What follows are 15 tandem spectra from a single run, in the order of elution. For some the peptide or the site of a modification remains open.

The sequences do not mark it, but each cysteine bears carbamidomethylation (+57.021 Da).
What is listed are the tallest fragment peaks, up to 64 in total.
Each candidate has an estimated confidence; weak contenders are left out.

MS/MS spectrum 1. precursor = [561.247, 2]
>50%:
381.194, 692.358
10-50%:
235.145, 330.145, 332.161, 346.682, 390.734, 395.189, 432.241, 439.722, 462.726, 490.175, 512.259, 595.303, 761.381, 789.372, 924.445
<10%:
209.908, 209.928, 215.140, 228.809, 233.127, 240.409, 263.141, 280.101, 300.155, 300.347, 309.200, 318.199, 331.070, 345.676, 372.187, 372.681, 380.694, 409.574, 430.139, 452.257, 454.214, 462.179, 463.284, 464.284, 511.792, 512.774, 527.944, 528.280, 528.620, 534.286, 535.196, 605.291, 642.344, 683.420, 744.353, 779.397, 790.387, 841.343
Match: VYS[Phospho]PYNHR[Label:13C(6)], probability 0.98
Explained intensity: 59%
Organism: Homo sapiens
Ions assigned: 235.15 a2; 263.14 b2; 318.20 y2; 331.07 internal-YS[Phospho]; 332.16 b3-H3PO4; 346.68 y5(2+); 381.19 y6-H3PO4(2+); 430.14 b3; 432.24 y3; 462.18 b7-H2O(2+); 462.73 y7-H3PO4(2+); 512.26 parent-H3PO4(2+); 595.30 y4; 692.36 y5; 761.38 y6-H3PO4; 841.34 y6-H2O; 924.45 y7-H3PO4

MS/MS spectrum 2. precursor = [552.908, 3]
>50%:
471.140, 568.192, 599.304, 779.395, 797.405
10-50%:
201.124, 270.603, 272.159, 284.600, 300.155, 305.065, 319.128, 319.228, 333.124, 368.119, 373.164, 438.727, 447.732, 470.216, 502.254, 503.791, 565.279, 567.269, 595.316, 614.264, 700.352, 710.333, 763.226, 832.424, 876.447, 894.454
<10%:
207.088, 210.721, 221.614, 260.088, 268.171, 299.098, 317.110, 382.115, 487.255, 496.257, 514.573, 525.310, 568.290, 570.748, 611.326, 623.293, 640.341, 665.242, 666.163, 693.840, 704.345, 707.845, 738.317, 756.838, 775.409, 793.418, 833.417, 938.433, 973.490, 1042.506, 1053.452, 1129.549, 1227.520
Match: GSGDISSDSIDHS[Phospho]PAK[Label:2H(4)], probability 0.90
Explained intensity: 14%
Organism: Homo sapiens
Ions assigned: 299.10 b4-H2O; 317.11 b4; 319.23 y3; 525.31 y5-H3PO4; 565.28 y11-H3PO4(2+); 570.75 y10(2+); 614.26 y11(2+); 623.29 y5; 640.34 y6-H3PO4; 707.85 y14-H3PO4(2+); 738.32 y6; 756.84 y14(2+); 938.43 y8; 1042.51 y10-H3PO4; 1053.45 y9; 1129.55 y11-H3PO4; 1227.52 y11

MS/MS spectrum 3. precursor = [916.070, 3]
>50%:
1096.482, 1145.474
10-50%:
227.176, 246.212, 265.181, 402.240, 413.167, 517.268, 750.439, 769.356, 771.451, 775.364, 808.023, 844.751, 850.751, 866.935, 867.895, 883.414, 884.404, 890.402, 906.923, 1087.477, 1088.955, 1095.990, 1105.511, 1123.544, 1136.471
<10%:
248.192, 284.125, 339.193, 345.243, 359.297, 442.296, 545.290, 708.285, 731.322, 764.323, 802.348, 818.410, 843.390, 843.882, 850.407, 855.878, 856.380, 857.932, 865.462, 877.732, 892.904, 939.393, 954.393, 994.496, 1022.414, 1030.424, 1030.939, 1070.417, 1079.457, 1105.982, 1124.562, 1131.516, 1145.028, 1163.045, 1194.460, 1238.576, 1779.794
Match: LLK[Label:2H(4)]PGEEPS[Phospho]EYT[Phospho]DEEDTK[Label:2H(4)]DHNK[Label:2H(4)], probability 0.55 or LLK[Label:2H(4)]PGEEPS[Phospho]EY[Phospho]TDEEDTK[Label:2H(4)]DHNK[Label:2H(4)], probability 0.35 or LLK[Label:2H(4)]PGEEPSEY[Phospho]T[Phospho]DEEDTK[Label:2H(4)]DHNK[Label:2H(4)], probability 0.10
Positional isomers that this scan does not fully resolve.
Organism: Homo sapiens
Ions assigned, taking the likeliest candidate: 227.18 b2; 265.18 y2; 284.13 internal-PGE; 359.30 b3; 402.24 y3; 413.17 internal-PGEE; 517.27 y4; 750.44 y6; 771.45 b7; 865.46 y7; 883.41 parent-H3PO4(3+); 939.39 y15-H3PO4(2+); 994.50 y8; 1123.54 y9; 1145.47 y19-H3PO4(2+); 1194.46 y19(2+); 1238.58 y10

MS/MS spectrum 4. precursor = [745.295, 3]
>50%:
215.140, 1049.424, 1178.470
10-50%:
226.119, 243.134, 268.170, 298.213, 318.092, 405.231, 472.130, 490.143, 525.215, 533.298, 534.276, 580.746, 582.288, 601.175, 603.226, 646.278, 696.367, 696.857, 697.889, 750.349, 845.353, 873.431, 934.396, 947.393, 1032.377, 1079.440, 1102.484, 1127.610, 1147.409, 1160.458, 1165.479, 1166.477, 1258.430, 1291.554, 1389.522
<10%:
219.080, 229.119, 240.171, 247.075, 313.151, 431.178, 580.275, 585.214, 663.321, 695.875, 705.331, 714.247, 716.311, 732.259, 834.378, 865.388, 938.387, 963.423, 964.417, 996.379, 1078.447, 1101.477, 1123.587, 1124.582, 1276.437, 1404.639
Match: LEGDSDDLLEDS[Phospho]DSEEHSR[Label:13C(6)], probability 0.98
Explained intensity: 57%
Organism: Homo sapiens
Ions assigned: 215.14 a2; 229.12 internal-DL; 243.13 b2; 268.17 y2; 318.09 internal-DSD; 405.23 y3; 431.18 internal-SDDL; 525.22 y9-H3PO4(2+); 534.28 y4; 646.28 y5-NH3; 663.32 y5; 714.25 b7-H2O; 732.26 b7; 750.35 y6; 845.35 b8; 865.39 y7; 934.40 y8-H3PO4; 947.39 y17-H3PO4(2+); 996.38 y17(2+); 1032.38 y8; 1049.42 y9-H3PO4; 1147.41 y9; 1178.47 y10-H3PO4; 1258.43 y10-H2O; 1276.44 y10; 1291.55 y11-H3PO4; 1389.52 y11; 1404.64 y12-H3PO4

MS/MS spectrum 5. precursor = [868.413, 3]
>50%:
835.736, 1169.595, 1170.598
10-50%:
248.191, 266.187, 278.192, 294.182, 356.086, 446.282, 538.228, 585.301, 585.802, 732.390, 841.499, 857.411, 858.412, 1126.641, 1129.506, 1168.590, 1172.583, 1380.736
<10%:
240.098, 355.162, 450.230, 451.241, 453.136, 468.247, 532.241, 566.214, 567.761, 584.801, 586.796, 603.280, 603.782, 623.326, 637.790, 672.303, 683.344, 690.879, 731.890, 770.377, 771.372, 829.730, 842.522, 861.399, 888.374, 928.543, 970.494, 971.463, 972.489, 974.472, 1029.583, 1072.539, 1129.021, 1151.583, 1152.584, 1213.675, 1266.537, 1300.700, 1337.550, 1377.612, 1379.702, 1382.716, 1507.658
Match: ASPGHS[Phospho]PHYFAASSPTSPNALPPAR[Label:13C(6)], probability 0.65 or AS[Phospho]PGHSPHYFAASSPTSPNALPPAR[Label:13C(6)], probability 0.25
Positional isomers that this scan does not fully resolve.
Organism: Homo sapiens
Ions assigned, taking the likeliest candidate: 446.28 y4; 532.24 b10-H3PO4(2+); 567.76 b11-H3PO4(2+); 603.28 b12-H3PO4(2+); 603.78 b12-H3PO4(2+) isotope; 835.74 parent-H3PO4(3+); 841.50 y8; 928.54 y9; 1029.58 y10; 1126.64 y11; 1213.68 y12; 1300.70 y13

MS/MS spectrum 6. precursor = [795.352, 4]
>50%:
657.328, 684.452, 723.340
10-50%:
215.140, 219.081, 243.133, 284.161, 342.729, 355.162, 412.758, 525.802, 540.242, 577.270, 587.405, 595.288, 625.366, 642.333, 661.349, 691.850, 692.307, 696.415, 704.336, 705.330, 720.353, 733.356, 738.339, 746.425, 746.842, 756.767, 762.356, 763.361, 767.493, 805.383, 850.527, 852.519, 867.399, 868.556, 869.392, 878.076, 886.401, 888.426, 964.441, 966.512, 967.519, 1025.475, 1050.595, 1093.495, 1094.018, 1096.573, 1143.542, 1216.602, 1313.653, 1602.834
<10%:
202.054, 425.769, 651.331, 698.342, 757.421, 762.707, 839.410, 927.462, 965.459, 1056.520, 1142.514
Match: STLESEK[Label:2H(4)]PGS[Phospho]PEAAETS[Phospho]PPSNIIDHCEK[Label:2H(4)], probability 0.25 or S[Phospho]TLESEK[Label:2H(4)]PGSPEAAETS[Phospho]PPSNIIDHCEK[Label:2H(4)], probability 0.10 or S[Phospho]TLESEK[Label:2H(4)]PGS[Phospho]PEAAETSPPSNIIDHCEK[Label:2H(4)], probability 0.05 or other, probability 0.60
Positional isomers that this scan does not fully resolve.
Ions assigned, taking the likeliest candidate: 284.16 b3-H2O; 577.27 y4; 657.33 y11(2+); 691.85 y12-H3PO4(2+); 692.31 y5; 805.38 y6; 1216.60 y10; 1313.65 y11

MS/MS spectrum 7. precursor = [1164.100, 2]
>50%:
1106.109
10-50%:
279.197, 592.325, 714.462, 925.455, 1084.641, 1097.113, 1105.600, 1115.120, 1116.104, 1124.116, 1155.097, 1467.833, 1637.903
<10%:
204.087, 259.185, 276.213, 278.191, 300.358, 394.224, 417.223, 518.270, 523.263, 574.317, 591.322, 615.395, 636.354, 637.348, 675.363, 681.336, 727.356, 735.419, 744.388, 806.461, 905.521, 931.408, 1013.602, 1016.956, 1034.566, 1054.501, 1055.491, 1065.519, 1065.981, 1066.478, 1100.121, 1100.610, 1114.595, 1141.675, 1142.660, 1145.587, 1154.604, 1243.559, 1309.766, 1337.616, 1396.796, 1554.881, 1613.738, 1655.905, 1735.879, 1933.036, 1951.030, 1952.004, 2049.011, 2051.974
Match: IR[Label:13C(6)]PLEVPTTAGPASAST[Phospho]PTDGAK[Label:2H(4)], probability 0.99
Explained intensity: 52%
Organism: Homo sapiens
Ions assigned: 259.19 b2-NH3; 276.21 b2; 279.20 y3; 394.22 y4; 574.32 y6-H2O; 592.33 y6; 615.40 b5; 675.36 y7-H3PO4; 714.46 b6; 931.41 y9; 1013.60 b9; 1084.64 b10; 1115.12 parent-H3PO4(2+); 1141.68 b11; 1145.59 y13-H3PO4; 1155.10 parent-H2O(2+); 1243.56 y13; 1309.77 b13; 1396.80 b14; 1467.83 b15; 1554.88 b16; 1613.74 y17; 1637.90 b17-H3PO4; 1735.88 b17; 1951.03 b20-H3PO4; 2049.01 b20; 2051.97 y21

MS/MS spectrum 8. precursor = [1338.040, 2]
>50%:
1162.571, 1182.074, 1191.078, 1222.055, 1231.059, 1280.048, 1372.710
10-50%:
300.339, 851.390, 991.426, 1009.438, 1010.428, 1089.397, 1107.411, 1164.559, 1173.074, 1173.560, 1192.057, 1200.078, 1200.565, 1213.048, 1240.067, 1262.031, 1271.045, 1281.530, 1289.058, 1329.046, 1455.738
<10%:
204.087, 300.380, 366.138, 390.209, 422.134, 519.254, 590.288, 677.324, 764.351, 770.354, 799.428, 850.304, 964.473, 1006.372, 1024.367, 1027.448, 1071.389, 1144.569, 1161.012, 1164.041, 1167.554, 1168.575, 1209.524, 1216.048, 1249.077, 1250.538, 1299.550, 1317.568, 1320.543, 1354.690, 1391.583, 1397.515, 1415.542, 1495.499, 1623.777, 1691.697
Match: EQGT[Phospho]ESRSS[Phospho]T[Phospho]PLPTISSSAENTR, probability 0.20 or EQGTES[Phospho]RSS[Phospho]T[Phospho]PLPTISSSAENTR, probability 0.20 or EQGTESRS[Phospho]S[Phospho]T[Phospho]PLPTISSSAENTR, probability 0.20 or EQGT[Phospho]ESRS[Phospho]ST[Phospho]PLPTISSSAENTR, probability 0.10 or other, probability 0.30
Positional isomers that this scan does not fully resolve.
Ions assigned, taking the likeliest candidate: 390.21 y3; 519.25 y4; 590.29 y5; 677.32 y6; 764.35 y7; 850.30 b7-H2O; 851.39 y8; 964.47 y9; 1024.37 b9-H3PO4; 1144.57 y11-H2O; 1162.57 y11; 1289.06 parent-H3PO4(2+); 1329.05 parent-H2O(2+); 1354.69 y13-H2O; 1372.71 y13; 1455.74 y14-H3PO4; 1495.50 b12-H2O

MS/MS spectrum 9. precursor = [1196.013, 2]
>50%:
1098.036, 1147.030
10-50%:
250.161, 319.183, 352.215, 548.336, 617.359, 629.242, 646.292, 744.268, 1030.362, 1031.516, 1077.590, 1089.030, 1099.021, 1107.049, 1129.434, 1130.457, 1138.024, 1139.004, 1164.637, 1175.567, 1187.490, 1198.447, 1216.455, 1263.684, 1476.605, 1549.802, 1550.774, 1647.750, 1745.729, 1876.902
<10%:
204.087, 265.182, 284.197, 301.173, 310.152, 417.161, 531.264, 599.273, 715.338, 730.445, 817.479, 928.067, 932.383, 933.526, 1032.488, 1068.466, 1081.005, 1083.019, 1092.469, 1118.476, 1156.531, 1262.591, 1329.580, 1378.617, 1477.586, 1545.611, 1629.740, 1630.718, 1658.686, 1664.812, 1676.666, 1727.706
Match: R[Label:13C(6)]SS[Phospho]PDDGNDVSPYSLS[Phospho]PVSNK[Label:2H(4)], probability 0.95
Explained intensity: 65%
Organism: Homo sapiens
Ions assigned: 250.16 b2; 265.18 y2; 319.18 b3-H3PO4; 352.22 y3; 417.16 b3; 531.26 b5-H3PO4; 548.34 y5; 617.36 y6-H3PO4; 629.24 b5; 646.29 b6-H3PO4; 715.34 y6; 730.45 y7-H3PO4; 744.27 b6; 817.48 y8-H3PO4; 932.38 b9-H3PO4; 1030.36 b9; 1077.59 y10-H3PO4; 1118.48 b11-H3PO4; 1129.43 b10; 1147.03 parent-H3PO4(2+); 1164.64 y11-H3PO4; 1175.57 y10; 1187.49 parent-NH3(2+); 1198.45 b11-H2O; 1216.46 b11; 1262.59 y11; 1263.68 y12-H3PO4; 1378.62 b13-H3PO4; 1545.61 b14-H2O; 1549.80 y15-H3PO4; 1629.74 y15-H2O; 1630.72 y15-NH3; 1647.75 y15; 1658.69 b15-H2O; 1664.81 y16-H3PO4; 1745.73 b16-H3PO4; 1876.90 y18-H3PO4

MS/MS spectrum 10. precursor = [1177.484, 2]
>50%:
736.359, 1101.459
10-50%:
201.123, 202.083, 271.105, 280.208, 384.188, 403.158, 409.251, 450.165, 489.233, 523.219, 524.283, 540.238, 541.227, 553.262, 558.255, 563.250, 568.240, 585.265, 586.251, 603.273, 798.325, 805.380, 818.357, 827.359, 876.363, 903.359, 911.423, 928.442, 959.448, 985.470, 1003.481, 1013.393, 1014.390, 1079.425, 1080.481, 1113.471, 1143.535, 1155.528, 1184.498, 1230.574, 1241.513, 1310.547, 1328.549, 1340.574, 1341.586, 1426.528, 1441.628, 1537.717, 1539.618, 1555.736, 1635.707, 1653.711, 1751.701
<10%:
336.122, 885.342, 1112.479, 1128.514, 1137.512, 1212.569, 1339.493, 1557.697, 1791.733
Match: SLSNSNPDISGT[Phospho]PTS[Phospho]PDDEVR[Label:13C(6)], probability 0.99
Explained intensity: 61%
Organism: Homo sapiens
Ions assigned: 201.12 b2; 202.08 internal-SN; 280.21 y2; 384.19 b4-H2O; 403.16 internal-SNSN; 409.25 y3; 489.23 b5; 524.28 y4; 585.27 b6-H2O; 586.25 b6-NH3; 603.27 b6; 736.36 y6; 798.33 b8-NH3; 805.38 y7-H3PO4; 827.36 y15-H3PO4(2+); 885.34 y7-H2O; 903.36 y7; 911.42 b9-NH3; 928.44 b9; 1003.48 y9-H3PO4; 1101.46 y9; 1155.53 b12-H3PO4; 1184.50 y10-H3PO4; 1241.51 y11-H3PO4; 1328.55 y12-H3PO4; 1339.49 y11; 1426.53 y12; 1441.63 y13-H3PO4; 1539.62 y13; 1653.71 y15-H3PO4; 1751.70 y15

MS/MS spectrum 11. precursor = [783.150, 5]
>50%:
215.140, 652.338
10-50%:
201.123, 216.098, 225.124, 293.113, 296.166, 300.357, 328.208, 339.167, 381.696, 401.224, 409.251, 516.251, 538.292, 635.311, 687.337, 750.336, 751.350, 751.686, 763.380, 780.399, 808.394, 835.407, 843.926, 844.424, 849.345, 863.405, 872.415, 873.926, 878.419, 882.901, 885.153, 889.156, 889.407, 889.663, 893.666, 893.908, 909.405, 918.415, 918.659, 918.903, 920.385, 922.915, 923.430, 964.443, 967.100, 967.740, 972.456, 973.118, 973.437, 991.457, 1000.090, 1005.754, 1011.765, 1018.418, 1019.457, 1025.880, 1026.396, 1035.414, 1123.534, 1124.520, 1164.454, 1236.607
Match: ELNSNHDGADETS[Phospho]EK[Label:2H(4)]EQQEAIEHIDEVQNEIDR[Label:13C(6)], probability 0.50 or ELNS[Phospho]NHDGADETSEK[Label:2H(4)]EQQEAIEHIDEVQNEIDR[Label:13C(6)], probability 0.20 or ELNSNHDGADET[Phospho]SEK[Label:2H(4)]EQQEAIEHIDEVQNEIDR[Label:13C(6)], probability 0.20
Positional isomers that this scan does not fully resolve.
Organism: Homo sapiens
Ions assigned, taking the likeliest candidate: 215.14 a2; 225.12 b2-H2O; 296.17 y2; 339.17 b3-H2O; 381.70 y6-H2O(2+); 409.25 y3; 538.29 y4; 635.31 y5-NH3; 652.34 y5; 687.34 y11(2+); 763.38 y6-NH3; 780.40 y6; 808.39 y13(2+); 835.41 y14-NH3(2+); 843.93 y14(2+); 844.42 y14(2+) isotope; 849.35 b8-H2O; 920.39 b9-H2O; 972.46 y16(2+); 1011.77 b26(3+); 1035.41 b10-H2O; 1123.53 y9; 1164.45 b11-H2O; 1236.61 y10

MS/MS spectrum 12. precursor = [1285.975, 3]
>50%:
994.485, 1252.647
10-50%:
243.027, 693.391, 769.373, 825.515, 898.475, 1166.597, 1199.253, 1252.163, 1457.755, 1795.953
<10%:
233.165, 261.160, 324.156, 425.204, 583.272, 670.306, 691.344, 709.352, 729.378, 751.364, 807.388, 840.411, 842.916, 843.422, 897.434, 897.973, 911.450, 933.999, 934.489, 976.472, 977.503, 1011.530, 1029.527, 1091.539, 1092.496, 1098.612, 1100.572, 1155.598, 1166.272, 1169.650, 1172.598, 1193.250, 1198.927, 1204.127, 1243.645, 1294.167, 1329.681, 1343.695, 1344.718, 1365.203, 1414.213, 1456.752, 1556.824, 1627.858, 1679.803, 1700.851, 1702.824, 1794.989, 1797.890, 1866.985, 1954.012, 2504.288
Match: IFPPETSASVAAT[Phospho]PPPSTASAPAAVNSSASADK[Label:2H(4)]PLSNMK[Label:2H(4)], probability 0.99
Explained intensity: 60%
Organism: Homo sapiens
Ions assigned: 233.17 a2; 261.16 b2; 324.16 internal-PPE; 425.20 internal-PPET; 583.27 internal-PPETSA; 693.39 y6; 729.38 y14(2+); 825.52 y7; 843.42 b8; 898.48 y18(2+); 934.00 y19(2+); 977.50 y20(2+); 1011.53 b10-H2O; 1029.53 b10; 1098.61 y10; 1100.57 b11; 1155.60 y24(2+); 1169.65 y11; 1199.25 y37(3+); 1204.13 y25(2+); 1243.65 y26-H2O(2+); 1252.65 y26(2+); 1294.17 y27-H3PO4(2+); 1329.68 y28-H3PO4(2+); 1343.70 y13; 1365.20 y29-H3PO4(2+); 1414.21 y29(2+); 1457.76 y14; 1556.82 y15; 1627.86 y16; 1700.85 y36-H3PO4(2+); 1795.95 y18; 1866.99 y19; 1954.01 y20; 2504.29 y26

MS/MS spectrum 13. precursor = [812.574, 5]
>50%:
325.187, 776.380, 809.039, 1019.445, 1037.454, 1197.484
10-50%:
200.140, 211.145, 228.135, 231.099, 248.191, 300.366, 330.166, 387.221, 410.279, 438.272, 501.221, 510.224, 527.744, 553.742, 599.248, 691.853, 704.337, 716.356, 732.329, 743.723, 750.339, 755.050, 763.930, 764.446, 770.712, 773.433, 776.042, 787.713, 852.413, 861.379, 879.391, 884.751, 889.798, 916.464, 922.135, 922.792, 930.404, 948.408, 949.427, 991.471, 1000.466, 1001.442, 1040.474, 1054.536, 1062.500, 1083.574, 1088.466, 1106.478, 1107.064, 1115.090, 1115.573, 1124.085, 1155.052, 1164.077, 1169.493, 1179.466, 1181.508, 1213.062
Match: EGPTDHLESACPLNLPLQNNHTAADM[Oxidation]YLS[Phospho]PVR[Label:13C(6)]S[Phospho]PK[Label:2H(4)], probability 0.65 or EGPTDHLESACPLNLPLQNNHTAADM[Oxidation]Y[Phospho]LSPVR[Label:13C(6)]S[Phospho]PK[Label:2H(4)], probability 0.15 or EGPTDHLESACPLNLPLQNNHT[Phospho]AADM[Oxidation]YLSPVR[Label:13C(6)]S[Phospho]PK[Label:2H(4)], probability 0.10
Positional isomers that this scan does not fully resolve.
Organism: Homo sapiens
Ions assigned, taking the likeliest candidate: 248.19 y2; 325.19 internal-PLN; 330.17 internal-LES; 387.22 y6(2+); 438.27 internal-PLNL; 510.22 b10-H2O(2+); 599.25 b11(2+); 732.33 b7-H2O; 750.34 b7; 773.43 y6; 809.04 y20(3+); 861.38 y14(2+); 879.39 b8; 884.75 y22(3+); 948.41 b9-H2O; 1019.45 b10-H2O; 1037.45 b10; 1040.47 b28(3+); 1164.08 y20-H3PO4(2+); 1169.49 a11; 1179.47 b11-H2O; 1197.48 b11; 1213.06 y20(2+)

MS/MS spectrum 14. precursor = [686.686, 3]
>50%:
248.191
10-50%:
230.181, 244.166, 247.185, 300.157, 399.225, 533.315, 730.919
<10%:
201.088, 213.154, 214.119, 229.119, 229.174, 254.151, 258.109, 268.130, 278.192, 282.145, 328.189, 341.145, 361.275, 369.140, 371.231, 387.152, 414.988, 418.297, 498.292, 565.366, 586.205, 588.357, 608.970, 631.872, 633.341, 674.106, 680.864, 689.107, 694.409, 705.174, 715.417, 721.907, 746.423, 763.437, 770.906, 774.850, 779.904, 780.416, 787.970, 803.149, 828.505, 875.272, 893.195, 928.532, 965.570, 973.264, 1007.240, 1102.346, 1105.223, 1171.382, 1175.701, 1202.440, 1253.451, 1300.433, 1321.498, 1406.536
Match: EAGELPTSPLHLLS[Phospho]PGTPR[Label:13C(6)], probability 0.99
Explained intensity: 28%
Organism: Homo sapiens
Ions assigned: 201.09 b2; 258.11 b3; 278.19 y2; 282.15 internal-GEL-H2O; 300.16 internal-GEL; 369.14 b4-H2O; 387.15 b4; 399.23 internal-LPTS; 533.32 y5; 588.36 y11-H3PO4(2+); 631.87 y12-H3PO4(2+); 633.34 internal-PTSPLH; 680.86 y12(2+); 715.42 y7-H3PO4; 730.92 y14-H3PO4(2+); 770.91 y14-H2O(2+); 779.90 y14(2+); 828.51 y8-H3PO4; 965.57 y9-H3PO4; 1175.70 y11-H3PO4

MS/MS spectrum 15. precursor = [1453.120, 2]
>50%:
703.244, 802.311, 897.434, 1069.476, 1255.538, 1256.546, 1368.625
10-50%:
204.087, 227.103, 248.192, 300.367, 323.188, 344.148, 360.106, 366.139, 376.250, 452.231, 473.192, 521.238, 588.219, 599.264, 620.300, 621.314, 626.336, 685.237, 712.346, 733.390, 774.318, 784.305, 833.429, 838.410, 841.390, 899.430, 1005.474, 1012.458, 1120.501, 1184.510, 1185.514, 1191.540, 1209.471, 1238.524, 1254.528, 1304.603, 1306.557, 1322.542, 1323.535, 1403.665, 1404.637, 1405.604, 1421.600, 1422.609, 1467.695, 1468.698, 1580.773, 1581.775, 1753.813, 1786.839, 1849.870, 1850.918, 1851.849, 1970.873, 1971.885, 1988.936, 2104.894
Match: DDIEDDVSS[Phospho]PGDLVIADGDGQLM[Oxidation]EGDK[Label:2H(4)], probability 0.75 or DDIEDDVS[Phospho]SPGDLVIADGDGQLM[Oxidation]EGDK[Label:2H(4)], probability 0.15
Positional isomers that this scan does not fully resolve.
Organism: Homo sapiens
Ions assigned, taking the likeliest candidate: 323.19 y3; 344.15 b3; 360.11 internal-EDD; 452.23 y4; 473.19 b4; 588.22 b5; 599.26 y5; 685.24 b6-H2O; 703.24 b6; 712.35 y6; 774.32 a7; 784.31 b7-H2O; 802.31 b7; 833.43 y8-CH4SO; 897.43 y8; 1005.47 y10-CH4SO; 1012.46 y9; 1069.48 y10; 1120.50 y11-CH4SO; 1184.51 y11; 1185.51 y11 isotope; 1191.54 y12-CH4SO; 1238.52 y12-NH3; 1255.54 y12; 1256.55 y12 isotope; 1368.63 y13; 1467.70 y14; 1468.70 y14 isotope; 1580.77 y15; 1581.78 y15 isotope; 1849.87 y18

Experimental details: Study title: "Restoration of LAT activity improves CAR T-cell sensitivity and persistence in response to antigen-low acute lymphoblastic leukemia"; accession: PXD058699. Organism of origin: Homo sapiens. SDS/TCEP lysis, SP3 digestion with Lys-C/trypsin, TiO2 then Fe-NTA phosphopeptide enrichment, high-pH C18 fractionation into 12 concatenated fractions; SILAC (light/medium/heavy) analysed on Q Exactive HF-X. Recorded for this sample: strain: Jurkat (CD22BBz CAR clone) co-incubated with NALM6; material: cells; time: 15 min co-incubation; extract: phosphopeptides (TiO2 and Fe-NTA enrichment); fraction: high pH fraction 6. Digestion was done with trypsin. Peptides were fragmented with HCD and the spectra were recorded on Q Exactive HF-X.